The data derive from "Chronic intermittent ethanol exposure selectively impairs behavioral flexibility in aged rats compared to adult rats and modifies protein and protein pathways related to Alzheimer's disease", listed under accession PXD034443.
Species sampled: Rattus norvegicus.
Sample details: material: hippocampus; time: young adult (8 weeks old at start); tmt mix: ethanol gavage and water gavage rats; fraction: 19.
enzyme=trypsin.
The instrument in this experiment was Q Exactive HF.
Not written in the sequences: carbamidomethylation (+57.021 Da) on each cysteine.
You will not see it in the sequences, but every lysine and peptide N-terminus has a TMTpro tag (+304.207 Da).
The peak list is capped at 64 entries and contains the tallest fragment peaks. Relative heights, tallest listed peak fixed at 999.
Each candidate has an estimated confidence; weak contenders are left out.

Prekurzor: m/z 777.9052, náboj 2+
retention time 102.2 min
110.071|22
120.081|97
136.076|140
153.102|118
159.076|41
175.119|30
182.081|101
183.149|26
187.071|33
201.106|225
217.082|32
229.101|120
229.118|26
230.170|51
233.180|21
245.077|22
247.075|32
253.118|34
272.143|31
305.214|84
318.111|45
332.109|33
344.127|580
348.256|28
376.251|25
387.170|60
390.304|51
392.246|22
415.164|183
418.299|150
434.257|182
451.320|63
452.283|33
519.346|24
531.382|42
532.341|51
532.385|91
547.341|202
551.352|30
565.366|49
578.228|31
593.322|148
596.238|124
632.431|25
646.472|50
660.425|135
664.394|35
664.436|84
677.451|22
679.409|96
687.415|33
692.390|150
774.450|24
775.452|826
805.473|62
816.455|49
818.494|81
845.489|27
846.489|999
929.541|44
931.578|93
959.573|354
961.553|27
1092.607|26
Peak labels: y1 +Y at 182.081, y2 +A at 253.118, y5 +PMD at 596.238, b1 +E at 434.257, b2 +L at 547.341, b3 +L at 660.425, b4 +D at 775.452, b5 +A at 846.489, b6 +L at 959.573, y5-H2O at 578.228, a2 at 519.346, a3 at 632.431, a5 at 818.494, a6 at 931.578, internal DA-CO at 159.076, internal DA at 187.071, internal PM-CO at 201.106, internal PM at 229.101, internal LD at 229.118, internal MD at 247.075, internal MDA at 318.111, internal PMD at 344.127, internal PMDA at 415.164, immonium Y at 136.076, whole tag at 305.214
Leading candidate: ELLDALPMDAY, 99%
PTMs: only the fixed ones | Explained intensity: 70% | Backbone bonds with an ion: 8 of 10 | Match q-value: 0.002 | Protein: Ganglioside-induced differentiation-associated protein 1-like 1 (Gdap1l1, B4F774) | Location: 158-168 | Protein's organism: Rattus norvegicus | Neutral mass: 1553.796 Da | Specificity: one end was not made by the enzyme | Order not shown by the fragments: P7-D9